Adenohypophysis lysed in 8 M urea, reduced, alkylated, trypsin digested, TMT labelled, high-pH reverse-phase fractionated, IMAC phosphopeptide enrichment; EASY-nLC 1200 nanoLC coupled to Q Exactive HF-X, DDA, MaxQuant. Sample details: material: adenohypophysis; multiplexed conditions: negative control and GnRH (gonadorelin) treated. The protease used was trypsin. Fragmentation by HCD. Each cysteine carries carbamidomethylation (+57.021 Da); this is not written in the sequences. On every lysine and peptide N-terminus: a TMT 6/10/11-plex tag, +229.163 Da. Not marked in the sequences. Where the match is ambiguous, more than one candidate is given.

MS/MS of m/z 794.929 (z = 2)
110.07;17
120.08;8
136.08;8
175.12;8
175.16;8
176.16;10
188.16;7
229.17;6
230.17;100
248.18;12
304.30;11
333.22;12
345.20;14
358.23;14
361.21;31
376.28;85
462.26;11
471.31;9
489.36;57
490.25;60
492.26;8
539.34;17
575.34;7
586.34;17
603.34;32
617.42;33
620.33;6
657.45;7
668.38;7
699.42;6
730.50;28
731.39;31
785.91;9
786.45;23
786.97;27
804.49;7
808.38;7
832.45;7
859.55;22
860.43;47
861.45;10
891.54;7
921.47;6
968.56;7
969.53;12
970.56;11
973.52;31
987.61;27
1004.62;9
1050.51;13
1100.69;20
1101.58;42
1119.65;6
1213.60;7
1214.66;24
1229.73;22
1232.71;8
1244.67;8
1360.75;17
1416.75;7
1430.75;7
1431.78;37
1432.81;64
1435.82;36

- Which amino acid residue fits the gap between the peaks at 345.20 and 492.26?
  The gap is 147.06, which matches phenylalanine (F), residue mass 147.07.

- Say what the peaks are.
  376.28 is y1 +K, 539.34 is y2 +Y, 668.38 is y3 +E, 969.53 is y6 +GML, 1244.67 is y8 +FQ, 345.20 is b1 +D, 492.26 is b2 +F, 620.33 is b3 +Q, 808.38 is b5 +GM, 921.47 is b6 +L, 1050.51 is b7 +E, 1213.60 is b8 +Y, 785.91 is prec-H2O^2, 120.08 is imm F, 136.08 is imm Y, 230.17 is whole tag

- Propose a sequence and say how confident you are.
  1. DFQGMLEYK (prob. 99%)

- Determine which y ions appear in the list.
  y1, y2, y3, y6 and y8.

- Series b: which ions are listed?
  b1, b2, b3, b5, b6, b7 and b8.